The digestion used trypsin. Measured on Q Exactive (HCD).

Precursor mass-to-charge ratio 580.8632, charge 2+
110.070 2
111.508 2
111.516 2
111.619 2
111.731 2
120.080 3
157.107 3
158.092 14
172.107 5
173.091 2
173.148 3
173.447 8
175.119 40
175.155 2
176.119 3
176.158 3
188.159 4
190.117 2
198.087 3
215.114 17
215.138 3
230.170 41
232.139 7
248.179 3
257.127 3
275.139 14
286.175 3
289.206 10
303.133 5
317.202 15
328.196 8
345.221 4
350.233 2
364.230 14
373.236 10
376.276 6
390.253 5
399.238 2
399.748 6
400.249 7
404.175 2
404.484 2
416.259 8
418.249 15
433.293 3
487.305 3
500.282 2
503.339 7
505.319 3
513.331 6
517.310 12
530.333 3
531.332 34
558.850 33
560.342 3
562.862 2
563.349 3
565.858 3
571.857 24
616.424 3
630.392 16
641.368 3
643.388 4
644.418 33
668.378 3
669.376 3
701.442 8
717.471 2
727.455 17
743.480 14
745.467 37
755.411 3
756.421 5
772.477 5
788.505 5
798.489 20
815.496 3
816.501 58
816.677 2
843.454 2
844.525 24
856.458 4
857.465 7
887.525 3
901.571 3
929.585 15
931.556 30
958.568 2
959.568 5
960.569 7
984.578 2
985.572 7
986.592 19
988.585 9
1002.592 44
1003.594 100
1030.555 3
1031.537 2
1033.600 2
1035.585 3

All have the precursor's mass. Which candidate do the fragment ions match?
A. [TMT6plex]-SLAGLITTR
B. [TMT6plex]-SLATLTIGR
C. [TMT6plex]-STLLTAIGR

Select C ([TMT6plex]-STLLTAIGR). In terms of matched b and y ions, the counts are 4 for A, 8 for B and 15 for C.

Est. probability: 99%
Fragment matches:
157.107 → y1-H2O
158.092 → y1-NH3
173.091 → internal TA
175.119 → y1
215.114 → y2-NH3
215.138 → internal TL
230.170 → intact tag
232.139 → y2
286.175 → internal LTA
289.206 → a1
317.202 → b1
328.196 → y3-NH3
345.221 → y3
390.253 → a2
399.238 → y4-NH3
416.259 → y4
418.249 → b2
500.282 → y5-NH3
503.339 → a3
517.310 → y5
531.332 → b3
571.857 → precursor-H2O²⁺
616.424 → a4
630.392 → y6
644.418 → b4
717.471 → a5
727.455 → b5-H2O
743.480 → y7
745.467 → b5
788.505 → a6
798.489 → b6-H2O
816.501 → b6
844.525 → y8
929.585 → b7